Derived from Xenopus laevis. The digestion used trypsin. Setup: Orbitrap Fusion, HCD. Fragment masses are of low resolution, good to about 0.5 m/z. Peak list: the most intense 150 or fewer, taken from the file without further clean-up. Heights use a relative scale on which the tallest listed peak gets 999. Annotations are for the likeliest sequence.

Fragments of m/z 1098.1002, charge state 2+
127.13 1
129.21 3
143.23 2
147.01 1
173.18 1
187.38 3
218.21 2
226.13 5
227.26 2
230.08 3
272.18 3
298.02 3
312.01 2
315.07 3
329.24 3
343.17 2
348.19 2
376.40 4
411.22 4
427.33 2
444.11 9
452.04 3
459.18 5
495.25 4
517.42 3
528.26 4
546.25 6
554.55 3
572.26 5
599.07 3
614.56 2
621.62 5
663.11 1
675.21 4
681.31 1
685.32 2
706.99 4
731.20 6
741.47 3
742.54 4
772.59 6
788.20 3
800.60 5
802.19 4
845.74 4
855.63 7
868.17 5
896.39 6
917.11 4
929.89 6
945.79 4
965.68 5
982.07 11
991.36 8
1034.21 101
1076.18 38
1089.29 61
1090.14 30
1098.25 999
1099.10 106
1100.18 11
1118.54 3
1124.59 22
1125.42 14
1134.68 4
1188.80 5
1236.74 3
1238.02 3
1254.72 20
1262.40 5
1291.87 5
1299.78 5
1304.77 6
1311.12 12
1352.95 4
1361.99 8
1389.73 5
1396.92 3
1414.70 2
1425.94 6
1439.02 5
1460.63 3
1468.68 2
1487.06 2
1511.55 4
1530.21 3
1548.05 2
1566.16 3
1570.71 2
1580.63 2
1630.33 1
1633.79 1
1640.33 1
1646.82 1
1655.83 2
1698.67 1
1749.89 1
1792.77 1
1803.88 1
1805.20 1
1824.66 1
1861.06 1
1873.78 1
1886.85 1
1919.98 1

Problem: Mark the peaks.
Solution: 147.01 is y1 | 312.01 is b3 | 528.26 is y6-H2O | 546.25 is y6 | 731.20 is y8 | 802.19 is y9 | 896.39 is b8 | 1089.29 is p-H2O^2 | 1124.59 is b10 | 1125.42 is b10 isotope | 1299.78 is y13 | 1414.70 is y14

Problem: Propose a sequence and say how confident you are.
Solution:
1) LTPQGQRDLDRIAGQVAAASK, 0.99

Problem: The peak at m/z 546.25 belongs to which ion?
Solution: Identity of m/z 546.25: y6 - the last 6 residues (VAAASK), charge 1+.

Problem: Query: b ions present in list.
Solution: b3, b8 and b10.

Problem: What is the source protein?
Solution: Small ribosomal subunit protein eS19 (XELAEV_18003966mg, A0AA97PYN5), residues 168 to 188 (other genes whose proteins hold it: 1).